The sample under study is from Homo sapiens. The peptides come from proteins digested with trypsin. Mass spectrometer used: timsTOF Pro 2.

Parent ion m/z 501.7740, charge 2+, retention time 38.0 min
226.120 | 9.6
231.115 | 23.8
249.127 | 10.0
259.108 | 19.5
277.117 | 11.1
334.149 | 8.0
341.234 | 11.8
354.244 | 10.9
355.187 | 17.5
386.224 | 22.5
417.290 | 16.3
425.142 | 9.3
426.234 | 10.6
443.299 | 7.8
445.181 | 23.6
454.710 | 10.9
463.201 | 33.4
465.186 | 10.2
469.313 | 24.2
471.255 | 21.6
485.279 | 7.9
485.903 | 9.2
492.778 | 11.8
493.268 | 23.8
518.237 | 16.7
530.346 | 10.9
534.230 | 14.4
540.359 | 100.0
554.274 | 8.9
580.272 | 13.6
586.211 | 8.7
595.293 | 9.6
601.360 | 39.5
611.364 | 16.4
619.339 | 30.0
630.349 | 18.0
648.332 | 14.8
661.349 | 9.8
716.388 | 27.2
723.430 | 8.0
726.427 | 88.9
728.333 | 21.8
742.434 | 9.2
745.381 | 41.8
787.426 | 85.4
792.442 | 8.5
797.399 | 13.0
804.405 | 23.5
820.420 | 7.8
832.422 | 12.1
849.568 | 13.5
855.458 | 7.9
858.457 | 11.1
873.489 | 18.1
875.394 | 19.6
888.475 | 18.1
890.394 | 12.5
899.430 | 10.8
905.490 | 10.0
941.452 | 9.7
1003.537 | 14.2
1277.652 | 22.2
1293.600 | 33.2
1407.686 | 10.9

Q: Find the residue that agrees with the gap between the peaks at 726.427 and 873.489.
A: Measured gap 147.062 versus residue mass 147.068: a match to phenylalanine (F).

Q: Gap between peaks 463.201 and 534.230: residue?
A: The separation is 71.029, consistent with alanine (A) at residue mass 71.037.

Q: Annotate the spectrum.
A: {"469.31": "y4", "540.36": "y5 +A", "726.43": "y6 +W", "873.49": "y7 +F", "277.12": "b2 +EF", "463.20": "b3 +W", "534.23": "b4 +A", "259.11": "b2-18", "445.18": "b3-18", "249.13": "a2", "492.78": "precursor-18^2", "493.27": "precursor-17^2"}

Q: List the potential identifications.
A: EFWAKPKP (98%)

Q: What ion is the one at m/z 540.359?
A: m/z 540.359 represents y5, namely the last 5 residues (AKPKP), charge 1+.

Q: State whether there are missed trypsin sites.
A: No missed cleavages.